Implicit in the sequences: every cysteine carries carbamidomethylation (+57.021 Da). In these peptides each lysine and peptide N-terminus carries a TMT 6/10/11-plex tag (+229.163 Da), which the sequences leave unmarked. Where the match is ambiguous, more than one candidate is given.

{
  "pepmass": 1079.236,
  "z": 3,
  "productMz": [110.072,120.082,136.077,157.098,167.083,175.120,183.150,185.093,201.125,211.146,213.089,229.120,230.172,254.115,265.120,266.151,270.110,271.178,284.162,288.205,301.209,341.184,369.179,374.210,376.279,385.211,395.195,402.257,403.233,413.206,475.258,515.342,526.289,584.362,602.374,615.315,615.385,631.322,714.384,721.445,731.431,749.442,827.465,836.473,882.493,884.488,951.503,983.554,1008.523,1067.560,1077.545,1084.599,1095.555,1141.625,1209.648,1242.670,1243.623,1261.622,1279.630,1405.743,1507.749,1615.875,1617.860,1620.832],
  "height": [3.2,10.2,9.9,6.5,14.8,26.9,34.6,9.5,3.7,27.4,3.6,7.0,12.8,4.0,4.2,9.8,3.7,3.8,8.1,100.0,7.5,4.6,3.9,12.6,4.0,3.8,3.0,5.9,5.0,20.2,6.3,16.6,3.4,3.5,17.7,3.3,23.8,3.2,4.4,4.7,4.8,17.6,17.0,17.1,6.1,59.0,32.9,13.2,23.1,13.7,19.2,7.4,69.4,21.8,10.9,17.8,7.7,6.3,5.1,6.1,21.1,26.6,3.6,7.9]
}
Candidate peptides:
1) ATLSFSDGSPSVELPIYTGTVGPDVIDIR (very strong)
Mods: only the fixed ones; Chemical formula: C142[13C]4H232N33[15N]O48; Matched intensity: 93%; Cleavages seen: 23 of 28; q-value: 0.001; Protein: Citrate synthase (cisY, Q0K8G2); Protein positions: 8-36; Precursor neutral mass: 3234.686 Da; Residues the ladder does not order: P10-S11, V12-E13, P15-I16, P23-D24, V25-I26
Ions assigned: Imm-F 120.082 | Imm-Y 136.077 | internal VG 157.098 | internal SP-18 167.083 | y1 175.120 | internal LP-28 183.150 | internal SP 185.093 | internal LS 201.125 | internal LP 211.146 | internal PD 213.089 | internal VE 229.120 | intact tag 230.172 | internal YT 265.120 | internal PSV-18 266.151 | internal GPD 270.110 | y2-17 271.178 | internal PSV 284.162 | y2 288.205 | b1 301.209 | internal VGPD 369.179 | internal PIY 374.210 | b2 402.257 | y3 403.233 | internal PSVE 413.206 | internal PIYT 475.258 | b3 515.342 | internal PSVEL 526.289 | b4-18 584.362 | b4 602.374 | y5 615.385 | a5 721.445 | b5-18 731.431 | b5 749.442 | y7 827.465 | b6 836.473 | y8 884.488 | b7 951.503 | y9 983.554 | b8 1008.523 | a9 1067.560 | b9-18 1077.545 | y10 1084.599 | b9 1095.555 | y11 1141.625 | y12 1242.670 | b11-18 1261.622 | b11 1279.630 | y13 1405.743 | b13 1507.749 | y15 1615.875 | b14 1620.832

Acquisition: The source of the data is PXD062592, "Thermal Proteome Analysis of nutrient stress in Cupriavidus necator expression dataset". Organism(s): Cupriavidus necator H16. Sample details: strain: H16; material: cells. enzyme=trypsin. The spectra were recorded on Q Exactive. These are deconvoluted peaks, so an ion of higher charge, the precursor included, can appear at its 1+ m/z.